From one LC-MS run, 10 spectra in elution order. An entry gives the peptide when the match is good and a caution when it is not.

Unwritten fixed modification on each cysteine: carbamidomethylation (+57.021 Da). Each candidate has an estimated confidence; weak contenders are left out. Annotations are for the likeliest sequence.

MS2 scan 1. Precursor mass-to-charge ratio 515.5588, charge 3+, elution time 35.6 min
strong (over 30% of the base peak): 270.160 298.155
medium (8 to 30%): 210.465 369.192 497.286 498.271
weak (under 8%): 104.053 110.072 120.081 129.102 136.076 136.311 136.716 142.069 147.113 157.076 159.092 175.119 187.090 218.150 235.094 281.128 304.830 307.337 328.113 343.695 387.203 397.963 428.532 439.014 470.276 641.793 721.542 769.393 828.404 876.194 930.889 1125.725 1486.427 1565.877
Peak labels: y1 +R at 175.119 | y6 at 769.393 | y10++ at 641.793 | a2 at 235.094 | immonium M at 104.053 | immonium H at 110.072 | immonium W at 159.092
Assignment: MMPDDWHEQLSR (0.50)
Neutral mass: 1543.655 Da

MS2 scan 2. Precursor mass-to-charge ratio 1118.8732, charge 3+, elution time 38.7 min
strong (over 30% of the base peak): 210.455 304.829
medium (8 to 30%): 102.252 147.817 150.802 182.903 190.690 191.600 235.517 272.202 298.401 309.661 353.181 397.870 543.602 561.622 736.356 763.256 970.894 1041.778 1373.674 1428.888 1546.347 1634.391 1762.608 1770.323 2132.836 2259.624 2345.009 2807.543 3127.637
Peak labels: nothing assigned
Assignment: none found
Neutral mass: 3353.598 Da

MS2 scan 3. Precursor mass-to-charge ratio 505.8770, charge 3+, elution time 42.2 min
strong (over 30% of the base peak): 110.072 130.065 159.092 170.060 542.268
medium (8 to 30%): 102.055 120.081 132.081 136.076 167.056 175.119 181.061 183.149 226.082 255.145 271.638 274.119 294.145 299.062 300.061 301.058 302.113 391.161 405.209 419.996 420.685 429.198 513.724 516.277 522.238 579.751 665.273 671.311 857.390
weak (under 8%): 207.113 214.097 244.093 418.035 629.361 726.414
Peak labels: nothing assigned
Assignment: unidentified
Neutral mass: 1514.609 Da

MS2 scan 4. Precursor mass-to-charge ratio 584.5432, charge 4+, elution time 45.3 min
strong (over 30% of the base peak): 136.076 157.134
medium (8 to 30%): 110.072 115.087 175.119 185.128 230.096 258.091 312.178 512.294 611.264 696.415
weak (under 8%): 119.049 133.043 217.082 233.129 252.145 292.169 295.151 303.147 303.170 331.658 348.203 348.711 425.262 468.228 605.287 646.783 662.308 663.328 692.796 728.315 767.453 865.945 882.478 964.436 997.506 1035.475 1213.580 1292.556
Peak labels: y1 +R at 175.119 | y2 +H at 312.178 | y3 +I at 425.262 | y4 +S at 512.294 | y5++ +A at 292.169 | y6 +I at 696.415 | y6++ at 348.711 | y7 +A at 767.453 | y8 +D at 882.478 | y9 +D at 997.506 | y11 +SE at 1213.580 | y16++ at 865.945 | y18+++ +PC at 663.328 | b2 +AL at 185.128 | y2-NH3 at 295.151 | a2 at 157.134 | internal SE at 217.082 | internal PC-CO at 230.096 | internal PC at 258.091 | internal PLH at 348.203 | internal PCPL at 468.228 | internal PCPLH at 605.287 | internal PCPLHG at 662.308 | immonium H at 110.072 | immonium C(cam) at 133.043 | immonium Y at 136.076
Assignment: ALYPCPLHGISEDDAIASIHR (0.99)
Modifications: only the fixed ones; Bond coverage: 13 of 20; Neutral mass: 2334.144 Da

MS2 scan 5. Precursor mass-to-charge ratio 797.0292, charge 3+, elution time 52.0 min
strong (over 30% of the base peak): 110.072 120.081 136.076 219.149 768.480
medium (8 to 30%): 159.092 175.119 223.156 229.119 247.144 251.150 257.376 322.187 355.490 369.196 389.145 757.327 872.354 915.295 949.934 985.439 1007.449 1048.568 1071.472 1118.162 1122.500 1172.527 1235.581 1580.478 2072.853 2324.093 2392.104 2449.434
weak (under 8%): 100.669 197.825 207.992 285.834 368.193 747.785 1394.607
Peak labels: nothing assigned
Assignment: unknown
Neutral mass: 2388.066 Da

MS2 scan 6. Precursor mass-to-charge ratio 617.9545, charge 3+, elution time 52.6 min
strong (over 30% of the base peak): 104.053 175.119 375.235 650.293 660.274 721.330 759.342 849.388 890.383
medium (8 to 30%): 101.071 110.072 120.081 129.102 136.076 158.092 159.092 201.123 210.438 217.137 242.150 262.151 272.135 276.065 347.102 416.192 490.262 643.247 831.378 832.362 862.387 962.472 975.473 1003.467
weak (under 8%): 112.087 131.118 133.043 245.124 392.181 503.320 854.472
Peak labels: y1 +R at 175.119 | y2 +S at 262.151 | y3 +L at 375.235 | y4 +D at 490.262 | y5 +C at 650.293 | y6 +A at 721.330 | y7 +Q at 849.388 | y8 +L at 962.472 | b2 +RD at 272.135 | b5 +WSD at 660.274 | b6 +V at 759.342 | b7 +M at 890.383 | b8 +L at 1003.467 | y1-NH3 at 158.092 | y2-NH3 at 245.124 | y7-H2O at 831.378 | y7-NH3 at 832.362 | y7-H2O++ at 416.192 | b5-NH3 at 643.247 | a7 at 862.387 | a8 at 975.473 | internal LS at 201.123 | internal LQ at 242.150 | internal CD at 276.065 | internal ACD at 347.102 | immonium Q at 101.071 | immonium M at 104.053 | immonium R-NH3 at 112.087 | immonium C(cam) at 133.043 | immonium W at 159.092
Assignment: RDWSDVMLQACDLSR (0.99)
Modifications: only the fixed ones; Bond coverage: 11 of 14; Neutral mass: 1850.842 Da

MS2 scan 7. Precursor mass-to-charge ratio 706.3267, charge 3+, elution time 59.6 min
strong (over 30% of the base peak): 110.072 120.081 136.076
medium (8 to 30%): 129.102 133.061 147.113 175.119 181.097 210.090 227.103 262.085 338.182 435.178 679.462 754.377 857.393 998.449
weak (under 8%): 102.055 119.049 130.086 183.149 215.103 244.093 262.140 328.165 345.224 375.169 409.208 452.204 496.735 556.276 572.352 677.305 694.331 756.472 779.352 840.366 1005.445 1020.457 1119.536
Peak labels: y1 +K at 147.113 | y2 +D at 262.140 | y3 +F at 409.208 | y4 +F at 556.276 | y6 +PT at 754.377 | y8 +DE at 998.449 | b3 +QWH at 452.204 | b5 +LE at 694.331 | b6 +Y at 857.393 | b7 +Y at 1020.457 | b8 +V at 1119.536 | y1-H2O at 129.102 | y1-NH3 at 130.086 | b3-NH3 at 435.178 | b5-NH3 at 677.305 | b6-NH3 at 840.366 | internal VD at 215.103 | internal EP at 227.103 | immonium E at 102.055 | immonium H at 110.072 | immonium F at 120.081 | immonium Y at 136.076
Assignment: QWHLEYYVDEPTFFDK (0.99)
Modifications: none; Bond coverage: 10 of 15; Neutral mass: 2115.958 Da

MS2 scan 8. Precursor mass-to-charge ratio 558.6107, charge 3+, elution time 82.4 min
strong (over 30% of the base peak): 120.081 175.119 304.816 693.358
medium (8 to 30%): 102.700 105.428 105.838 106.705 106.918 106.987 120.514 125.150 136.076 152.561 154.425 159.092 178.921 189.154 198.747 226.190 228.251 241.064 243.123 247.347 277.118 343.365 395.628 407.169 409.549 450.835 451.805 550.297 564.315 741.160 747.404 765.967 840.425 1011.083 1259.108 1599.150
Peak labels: nothing assigned
Assignment: not identified
Neutral mass: 1672.810 Da

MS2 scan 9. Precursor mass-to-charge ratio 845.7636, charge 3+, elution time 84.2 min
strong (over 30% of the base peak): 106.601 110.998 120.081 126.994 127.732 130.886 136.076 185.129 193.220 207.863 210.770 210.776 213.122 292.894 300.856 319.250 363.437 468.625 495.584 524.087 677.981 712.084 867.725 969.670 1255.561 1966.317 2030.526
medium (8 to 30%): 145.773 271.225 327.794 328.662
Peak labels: nothing assigned
Assignment: unidentified
Neutral mass: 2534.269 Da

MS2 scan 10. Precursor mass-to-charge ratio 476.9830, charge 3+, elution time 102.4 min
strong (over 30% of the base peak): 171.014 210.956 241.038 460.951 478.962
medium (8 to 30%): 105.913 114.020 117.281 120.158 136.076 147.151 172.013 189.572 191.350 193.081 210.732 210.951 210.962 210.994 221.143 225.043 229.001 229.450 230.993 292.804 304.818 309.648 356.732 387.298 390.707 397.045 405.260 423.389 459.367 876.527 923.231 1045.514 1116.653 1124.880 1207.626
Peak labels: nothing assigned
Assignment: unknown
Neutral mass: 1427.927 Da

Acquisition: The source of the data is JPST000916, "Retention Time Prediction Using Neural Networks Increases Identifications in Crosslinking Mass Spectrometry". This one is from Escherichia coli. The study develops a neural network (xiRT) to predict chromatographic retention times of crosslinked peptides and uses them to rescore crosslink identifications. Data come from a DSS-crosslinked E. coli lysate separated by SEC, SCX, hSAX and reversed-phase chromatography, and from a crosslinked Fanconi anaemia monoubiquitin ligase complex separated by SCX and reversed phase. Recorded for this sample: strain: K-12 BW25113; material: cell lysate (soluble high molecular weight proteome); treatment: crosslinked with disuccinimidyl suberate; extract: SEC fractions pooled, SCX and hSAX fractionation; fraction: SCX 18, hSAX 10. Protease: trypsin. These spectra were measured on Q Exactive.